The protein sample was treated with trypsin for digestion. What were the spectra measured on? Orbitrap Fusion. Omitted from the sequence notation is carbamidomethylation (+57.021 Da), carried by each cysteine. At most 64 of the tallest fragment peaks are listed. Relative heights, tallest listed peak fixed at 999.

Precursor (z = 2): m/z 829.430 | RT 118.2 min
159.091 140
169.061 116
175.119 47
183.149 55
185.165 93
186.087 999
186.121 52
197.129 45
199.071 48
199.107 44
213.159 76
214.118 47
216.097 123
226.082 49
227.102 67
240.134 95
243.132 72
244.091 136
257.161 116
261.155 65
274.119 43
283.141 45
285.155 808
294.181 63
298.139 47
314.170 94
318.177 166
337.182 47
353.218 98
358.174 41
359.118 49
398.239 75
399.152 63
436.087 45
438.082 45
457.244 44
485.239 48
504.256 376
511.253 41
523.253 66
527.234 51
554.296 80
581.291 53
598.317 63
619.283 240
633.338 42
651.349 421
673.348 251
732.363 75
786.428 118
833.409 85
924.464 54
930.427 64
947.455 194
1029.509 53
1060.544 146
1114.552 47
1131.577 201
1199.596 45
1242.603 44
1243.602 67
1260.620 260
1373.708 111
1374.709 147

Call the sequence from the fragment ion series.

Precursor m/z = 829.430, charge = 2+, neutral mass = 1656.845 Da.

y ions, from the C-terminus, starting at water plus a proton (19.018):
y2 261.155: +242.137 = a gap that fits E + L/I, or K + N (order open)
y3 318.177: +57.022 = G
y4 504.256: +186.079 = W
y5 619.283: +115.027 = D
y6 732.363: +113.080 = L/I
y7 833.409: +101.046 = T
y8 947.455: +114.046 = N
y9 1060.544: +113.089 = L/I
y10 1131.577: +71.033 = A
y11 1260.620: +129.043 = E
y12 1373.708: +113.088 = L/I
Beyond the last y ion, up to the whole peptide (MH+): 284.14 = a gap that fits F + H, or Q + R (order open)

b series, read from the N-terminus, starting from a proton (1.007):
b2 186.087: +185.080 = a gap that fits A + N, or G + Q (order open)
b3 285.155: +99.068 = V
b4 398.239: +113.084 = L/I
b6 598.317: +200.078 = a gap that fits A + E (order open)

The steps fix {185.080}VLEALNTLDWG{242.137}, where a mass stands for residues that they leave open. L = Leu or Ile.

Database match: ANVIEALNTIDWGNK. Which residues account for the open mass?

AN weighs 185.080, for the gap of 185.080.
NK weighs 242.138, for the gap of 242.137.
Calculated mass 1656.847 Da; observed 1656.845 Da.

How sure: confident
Peak assignments: y2 = 261.155; y3 = 318.177; y4 = 504.256; y5 = 619.283; y6 = 732.363; y7 = 833.409; y8 = 947.455; y9 = 1060.544; y10 = 1131.577; y11 = 1260.620; y12 = 1373.708; b2 = 186.087; b3 = 285.155; b4 = 398.239; b6 = 598.317; y8-NH3 = 930.427; y10-NH3 = 1114.552; y11-H2O = 1242.603; y11-NH3 = 1243.602; b2-NH3 = 169.061; b6-NH3 = 581.291; a3 = 257.161; int VI-CO = 185.165; int VI = 213.159; int NV = 214.118; int NT = 216.097; int IE = 243.132; int IEA = 314.170; imm W = 159.091; y12 M+1 = 1374.709
Apparently also in the isolation window: NEDTSWSWPPYFK [z=2] - b2 = 244.091; y2 = 294.181; b3 = 359.118; y3 = 457.244; y4 = 554.296; y5 = 651.349; y7 = 924.464